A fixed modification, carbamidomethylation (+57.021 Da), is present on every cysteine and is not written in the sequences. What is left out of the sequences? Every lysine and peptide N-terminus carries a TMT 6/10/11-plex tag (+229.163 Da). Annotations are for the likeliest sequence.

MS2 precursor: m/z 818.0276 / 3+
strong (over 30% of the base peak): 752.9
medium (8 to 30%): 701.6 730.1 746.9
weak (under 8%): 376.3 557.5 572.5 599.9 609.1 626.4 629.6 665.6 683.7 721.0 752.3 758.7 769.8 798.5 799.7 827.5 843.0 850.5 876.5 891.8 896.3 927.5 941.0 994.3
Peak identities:
m/z 572.5: y_3
m/z 701.6: y_4
m/z 609.1: y_8++
m/z 665.6: y_9++
m/z 730.1: y_10++
m/z 994.3: b_8
m/z 876.5: b_14++
m/z 798.5: y_5-H2O
m/z 721.0: y_10-H2O++
m/z 896.3: b_8-H3PO4
m/z 769.8: b_13-H3PO4++
m/z 827.5: b_14-H3PO4++
m/z 799.7: y_5-H2O M+1
Peptide: GSGGS[Phospho]S[Phospho]GDELREDDEPVK
Confidence: possible, 45%
Also possible: GS[Phospho]GGSS[Phospho]GDELREDDEPVK [possible, 40%]; anything else [unlikely, 15%]
Source protein: Hepatoma-derived growth factor-related protein 2 (HDGFL2, Q7Z4V5)
Protein positions: 365-382
Precursor neutral mass: 2451.061 Da

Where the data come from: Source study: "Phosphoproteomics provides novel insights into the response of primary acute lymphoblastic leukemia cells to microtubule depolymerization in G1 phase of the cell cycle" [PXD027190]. The biological source of the sample is Homo sapiens. The study asks which protein expression and phosphorylation changes follow microtubule depolymerization by vincristine in G1-phase primary acute lymphoblastic leukemia cells. Elutriated G1 cells were treated with vehicle or vincristine for 12 h, with or without palbociclib pretreatment to block death induction, in biological triplicate and measured by TMT-multiplexed phosphoproteomics and total proteomics. Experimental condition: strain: ALL-5 primary acute lymphoblastic leukemia cells; material: cells (G1 phase, elutriated); health: acute lymphoblastic leukemia; medium: Iscove's Modified Dulbecco's Medium with supplements; extract: phosphopeptide enriched (TiO2 and Fe-NTA). Proteins were digested with trypsin. Instrument of acquisition: Orbitrap Fusion Lumos. Fragment tolerance: 0.5 m/z.